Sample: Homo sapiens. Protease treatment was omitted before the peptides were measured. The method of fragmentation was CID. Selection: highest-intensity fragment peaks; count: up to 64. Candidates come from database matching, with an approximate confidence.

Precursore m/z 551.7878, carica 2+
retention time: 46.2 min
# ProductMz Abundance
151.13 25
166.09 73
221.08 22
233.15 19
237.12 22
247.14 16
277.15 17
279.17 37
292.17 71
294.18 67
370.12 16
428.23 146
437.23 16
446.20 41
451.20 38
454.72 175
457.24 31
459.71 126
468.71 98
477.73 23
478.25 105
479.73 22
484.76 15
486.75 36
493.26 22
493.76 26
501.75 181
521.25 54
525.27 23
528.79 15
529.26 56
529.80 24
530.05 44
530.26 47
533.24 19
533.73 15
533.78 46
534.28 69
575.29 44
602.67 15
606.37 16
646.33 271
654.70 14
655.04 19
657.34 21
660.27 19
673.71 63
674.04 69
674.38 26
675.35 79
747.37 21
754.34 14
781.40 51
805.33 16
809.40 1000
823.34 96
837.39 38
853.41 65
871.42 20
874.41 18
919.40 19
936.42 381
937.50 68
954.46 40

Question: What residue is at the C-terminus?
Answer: Phenylalanine, i.e. F.

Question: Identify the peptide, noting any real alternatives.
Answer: GRVDFAYKF (very high, 99%)

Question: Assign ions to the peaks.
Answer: b7 at 809.40, b6 at 646.33, b4 at 428.23, y5 at 675.35, y1 at 166.09, internal-YK at 292.17, y2 at 294.18, a7 at 781.40, b5 at 575.29, y3 at 457.24, y2-NH3 at 277.15

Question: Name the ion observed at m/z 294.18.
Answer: The identity of the m/z 294.18 peak is y2: the last 2 residues (KF), charge 1+.

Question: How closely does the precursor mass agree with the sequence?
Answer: Error in ppm: +0.3 (calculated m/z 551.7876).

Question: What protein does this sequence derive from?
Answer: Polyhomeotic-like protein 2 (PHC2, Q8IXK0), residues 646 to 654.

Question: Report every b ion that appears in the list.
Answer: b4, b5, b6 and b7.